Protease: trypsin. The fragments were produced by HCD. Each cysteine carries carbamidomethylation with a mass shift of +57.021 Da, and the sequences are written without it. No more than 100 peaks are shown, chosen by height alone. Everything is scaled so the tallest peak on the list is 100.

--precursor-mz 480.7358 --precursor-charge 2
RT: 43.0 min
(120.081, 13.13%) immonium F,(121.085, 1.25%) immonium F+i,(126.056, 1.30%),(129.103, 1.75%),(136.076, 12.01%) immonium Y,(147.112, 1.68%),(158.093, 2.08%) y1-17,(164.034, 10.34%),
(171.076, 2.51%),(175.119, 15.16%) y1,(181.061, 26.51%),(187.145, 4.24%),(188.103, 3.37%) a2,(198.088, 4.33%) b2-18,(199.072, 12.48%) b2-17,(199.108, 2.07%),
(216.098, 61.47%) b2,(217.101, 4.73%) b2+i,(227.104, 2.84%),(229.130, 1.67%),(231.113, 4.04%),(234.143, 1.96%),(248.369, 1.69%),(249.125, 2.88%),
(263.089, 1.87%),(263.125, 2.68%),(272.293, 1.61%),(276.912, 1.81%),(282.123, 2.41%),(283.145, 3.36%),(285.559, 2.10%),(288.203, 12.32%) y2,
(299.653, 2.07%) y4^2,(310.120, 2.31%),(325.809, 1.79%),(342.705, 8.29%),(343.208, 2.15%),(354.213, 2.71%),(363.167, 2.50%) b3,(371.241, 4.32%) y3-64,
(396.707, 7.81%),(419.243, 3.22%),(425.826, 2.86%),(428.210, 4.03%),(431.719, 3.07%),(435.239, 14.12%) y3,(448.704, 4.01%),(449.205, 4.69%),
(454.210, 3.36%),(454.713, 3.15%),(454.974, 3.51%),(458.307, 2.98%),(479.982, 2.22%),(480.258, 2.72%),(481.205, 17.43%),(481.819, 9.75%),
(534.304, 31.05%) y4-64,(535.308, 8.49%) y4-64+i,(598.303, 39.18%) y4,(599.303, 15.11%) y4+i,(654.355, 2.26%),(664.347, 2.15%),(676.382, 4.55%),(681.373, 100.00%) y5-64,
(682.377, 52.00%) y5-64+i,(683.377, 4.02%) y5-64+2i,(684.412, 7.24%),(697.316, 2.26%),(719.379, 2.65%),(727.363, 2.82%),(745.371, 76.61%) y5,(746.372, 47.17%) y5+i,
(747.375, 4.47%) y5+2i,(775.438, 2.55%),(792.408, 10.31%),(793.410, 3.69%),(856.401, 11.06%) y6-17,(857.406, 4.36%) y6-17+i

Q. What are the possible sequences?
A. SQFYM[+15.9949]LR
Match probability: 99%

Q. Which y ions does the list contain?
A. y1, y2, y3, y4 and y5.

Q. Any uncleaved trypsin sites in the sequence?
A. There are none.

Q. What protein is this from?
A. Sestrin-3 (SESN3, P58005), residues 92 to 98.

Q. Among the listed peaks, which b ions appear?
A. b2 and b3.